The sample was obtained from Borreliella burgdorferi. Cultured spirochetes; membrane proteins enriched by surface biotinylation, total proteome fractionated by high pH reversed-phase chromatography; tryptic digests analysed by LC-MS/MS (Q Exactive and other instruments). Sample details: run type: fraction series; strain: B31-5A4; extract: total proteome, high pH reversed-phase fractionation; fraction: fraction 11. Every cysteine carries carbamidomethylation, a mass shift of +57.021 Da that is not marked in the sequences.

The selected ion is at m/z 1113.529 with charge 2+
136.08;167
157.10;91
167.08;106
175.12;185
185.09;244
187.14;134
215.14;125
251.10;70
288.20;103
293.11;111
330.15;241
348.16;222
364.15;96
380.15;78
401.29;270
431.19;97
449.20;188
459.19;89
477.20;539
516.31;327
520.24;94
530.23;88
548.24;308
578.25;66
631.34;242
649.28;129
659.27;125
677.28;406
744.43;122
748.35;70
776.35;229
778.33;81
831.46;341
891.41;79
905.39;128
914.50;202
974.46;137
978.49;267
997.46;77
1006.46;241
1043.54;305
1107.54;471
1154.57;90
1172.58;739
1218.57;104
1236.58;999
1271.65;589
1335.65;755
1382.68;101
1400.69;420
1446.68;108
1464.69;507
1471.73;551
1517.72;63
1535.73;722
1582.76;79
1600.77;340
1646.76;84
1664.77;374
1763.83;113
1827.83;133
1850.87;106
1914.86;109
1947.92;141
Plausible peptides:
1. ITPSYEAEVEEM[Oxidation]SIDDIIR	99%
PTMs: oxidation on M12 | Molecular formula: C95H152N22O37S | Cleavages seen: 17 of 18 | Measured neutral mass: 2225.043 Da
Peak assignments: 175.12: y1, 288.20: y2, 401.29: y3, 516.31: y4, 631.34: y5, 744.43: y6, 831.46: y7, 978.49: y8, 1107.54: y9, 1236.58: y10, 1335.65: y11, 1464.69: y12, 1535.73: y13, 1664.77: y14, 1827.83: y15, 1914.86: y16, 1006.46: y17 2+, 215.14: b2, 891.41: b8, 914.50: y8-CH4SO, 1043.54: y9-CH4SO, 1172.58: y10-CH4SO, 1218.57: y10-H2O, 1271.65: y11-CH4SO, 1400.69: y12-CH4SO, 1446.68: y12-H2O, 1471.73: y13-CH4SO, 1517.72: y13-H2O, 1600.77: y14-CH4SO, 1646.76: y14-H2O, 1763.83: y15-CH4SO, 1850.87: y16-CH4SO, 1947.92: y17-CH4SO, 974.46: y17-CH4SO 2+, 997.46: y17-H2O 2+, 187.14: a2, 157.10: PS-CO internal, 167.08: PS-H2O internal, 185.09: PS internal, 251.10: SY internal, 293.11: YE internal, 330.15: PSY-H2O internal, 348.16: PSY internal, 364.15: YEA internal, 380.15: SYE internal, 449.20: TPSY internal, 477.20: PSYE internal, 548.24: PSYEA internal, 677.28: PSYEAE internal, 136.08: imm Y